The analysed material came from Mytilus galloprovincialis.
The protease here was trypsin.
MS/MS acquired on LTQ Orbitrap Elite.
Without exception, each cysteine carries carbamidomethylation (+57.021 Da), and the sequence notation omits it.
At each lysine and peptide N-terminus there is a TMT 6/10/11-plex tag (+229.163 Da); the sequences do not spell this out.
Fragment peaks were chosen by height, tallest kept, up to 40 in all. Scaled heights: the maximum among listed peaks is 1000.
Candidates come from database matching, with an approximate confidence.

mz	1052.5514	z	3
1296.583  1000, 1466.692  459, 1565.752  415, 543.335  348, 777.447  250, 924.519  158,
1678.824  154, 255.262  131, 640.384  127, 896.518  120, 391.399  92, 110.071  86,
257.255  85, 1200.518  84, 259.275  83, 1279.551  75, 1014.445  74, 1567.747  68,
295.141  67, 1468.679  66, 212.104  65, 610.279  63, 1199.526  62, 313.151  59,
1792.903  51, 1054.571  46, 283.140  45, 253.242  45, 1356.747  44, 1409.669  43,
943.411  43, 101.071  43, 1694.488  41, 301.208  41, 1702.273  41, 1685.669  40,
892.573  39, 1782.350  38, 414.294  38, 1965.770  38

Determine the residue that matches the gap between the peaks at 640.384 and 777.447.
Gap 137.063: histidine (H), residue mass 137.059.

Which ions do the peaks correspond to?
101.071 = imm. Q; 110.071 = imm. H; 212.104 = int(PN); 283.140 = int(PGQ); 295.141 = int(PNT-18); 301.208 = b1; 313.151 = int(PNT); 414.294 = b2; 543.335 = b3; 610.279 = y4; 640.384 = b4; 777.447 = b5; 896.518 = a6; 924.519 = b6; 943.411 = y7; 1014.445 = y8; 1199.526 = y10; 1279.551 = y11-17; 1296.583 = y11; 1409.669 = y12; 1466.692 = y13; 1565.752 = y14; 1678.824 = y15

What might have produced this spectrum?
AIEPHFQPNTLIVGLPGQAGFEFQCR - confident

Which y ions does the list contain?
y4, y7, y8, y10, y11, y12, y13, y14 and y15.

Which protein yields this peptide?
Opine dehydrogenase domain-containing protein (MGAL_10B022200, A0A8B6EE00), residues 106 to 131.

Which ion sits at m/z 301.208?
m/z 301.208 corresponds to b1, i.e. the first residue (A), charge 1+.

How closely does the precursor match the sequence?
The calculated m/z is 1052.5481, so the error is +3.1 ppm.